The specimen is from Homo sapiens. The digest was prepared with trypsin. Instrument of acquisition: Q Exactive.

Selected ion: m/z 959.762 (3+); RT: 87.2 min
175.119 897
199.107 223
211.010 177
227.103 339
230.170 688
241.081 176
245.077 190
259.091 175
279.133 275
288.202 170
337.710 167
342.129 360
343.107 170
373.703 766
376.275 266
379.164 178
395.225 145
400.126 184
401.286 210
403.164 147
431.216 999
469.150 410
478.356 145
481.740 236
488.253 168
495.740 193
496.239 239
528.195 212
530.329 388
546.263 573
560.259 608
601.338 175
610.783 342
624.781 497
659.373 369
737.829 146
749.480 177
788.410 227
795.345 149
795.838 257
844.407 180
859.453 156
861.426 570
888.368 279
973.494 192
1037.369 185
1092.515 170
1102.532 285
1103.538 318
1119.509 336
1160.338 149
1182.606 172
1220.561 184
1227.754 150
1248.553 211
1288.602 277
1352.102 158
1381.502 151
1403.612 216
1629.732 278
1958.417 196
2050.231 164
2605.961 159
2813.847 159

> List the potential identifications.
#1 [TMT6plex]-SRTGDDEEEPEDADENAEEELLR: 0.99

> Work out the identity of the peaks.
y1: 175.12
internal EP-CO: 199.11
internal EP: 227.10
intact tag: 230.17
internal EE-H2O: 241.08
internal DE: 245.08
internal EE: 259.09
y2: 288.20
internal PED: 342.13
b5^2: 373.70
y3: 401.29
b6^2: 431.22
b7^2: 495.74
b7^2 M+1: 496.24
internal PEDAD: 528.20
y4: 530.33
b8^2: 560.26
b9^2: 624.78
y5: 659.37
b11^2: 737.83
y6: 788.41
b12^2: 795.35
b6-NH3: 844.41
y7: 859.45
b6: 861.43
b14^2: 888.37
y8: 973.49
y9: 1102.53
y9 M+1: 1103.54
b8: 1119.51
a9: 1220.56
b9: 1248.55
y11: 1288.60
y12: 1403.61
y14: 1629.73

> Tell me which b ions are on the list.
b5, b6, b7, b8, b9, b11, b12 and b14.

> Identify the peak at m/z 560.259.
At m/z 560.259: b8^2, corresponding to the first 8 residues (SRTGDDEE), charge 2+.

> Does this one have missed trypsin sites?
Count: 1. Location: after R2.

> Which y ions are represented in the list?
y1, y2, y3, y4, y5, y6, y7, y8, y9, y11, y12 and y14.